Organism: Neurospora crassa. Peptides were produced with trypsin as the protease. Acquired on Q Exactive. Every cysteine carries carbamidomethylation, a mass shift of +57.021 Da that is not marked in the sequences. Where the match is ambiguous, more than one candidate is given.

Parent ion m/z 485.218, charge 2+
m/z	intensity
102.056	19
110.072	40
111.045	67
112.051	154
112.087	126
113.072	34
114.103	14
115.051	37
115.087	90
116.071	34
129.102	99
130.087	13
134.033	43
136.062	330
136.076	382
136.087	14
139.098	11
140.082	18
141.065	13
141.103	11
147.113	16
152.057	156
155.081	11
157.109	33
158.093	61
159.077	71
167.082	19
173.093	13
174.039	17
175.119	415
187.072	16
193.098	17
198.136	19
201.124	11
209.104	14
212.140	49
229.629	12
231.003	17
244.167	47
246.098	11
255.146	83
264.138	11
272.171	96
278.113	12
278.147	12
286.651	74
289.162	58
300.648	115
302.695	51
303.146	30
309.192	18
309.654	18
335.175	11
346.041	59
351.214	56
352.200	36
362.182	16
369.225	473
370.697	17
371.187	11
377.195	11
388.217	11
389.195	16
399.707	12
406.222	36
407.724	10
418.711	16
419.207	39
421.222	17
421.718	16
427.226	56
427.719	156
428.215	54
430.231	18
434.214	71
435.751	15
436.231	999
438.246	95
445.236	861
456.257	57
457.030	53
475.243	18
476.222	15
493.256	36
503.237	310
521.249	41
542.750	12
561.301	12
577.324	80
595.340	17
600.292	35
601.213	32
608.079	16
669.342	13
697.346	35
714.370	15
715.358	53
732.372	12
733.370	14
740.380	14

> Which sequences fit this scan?
#1 GGYRS(ph)PPR, probability 0.99

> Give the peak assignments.
175.119  y1 +R
272.171  y2 +P
369.225  y3 +P
115.051  b2 +GG
278.113  b3 +Y
434.214  b4 +R
601.213  b5 +S(ph)
157.109  y1-18
158.093  y1-17
255.146  y2-17
351.214  y3-18
352.200  y3-17
438.246  y4-98
407.724  y7-98^2
503.237  b5-98
600.292  b6-98
300.648  b6-98^2
697.346  b7-98
406.222  a4
436.231  parent-98^2
377.195  int. GYR
112.087  immonium R-17
136.076  immonium Y

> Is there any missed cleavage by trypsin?
1 missed: after R4.

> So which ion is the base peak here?
m/z 436.231 is assigned as parent-98^2, that is, the whole peptide after loss of phosphoric acid.

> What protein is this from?
Pre-mRNA splicing factor (NCU07069, Q7S6F4), residues 243 to 250.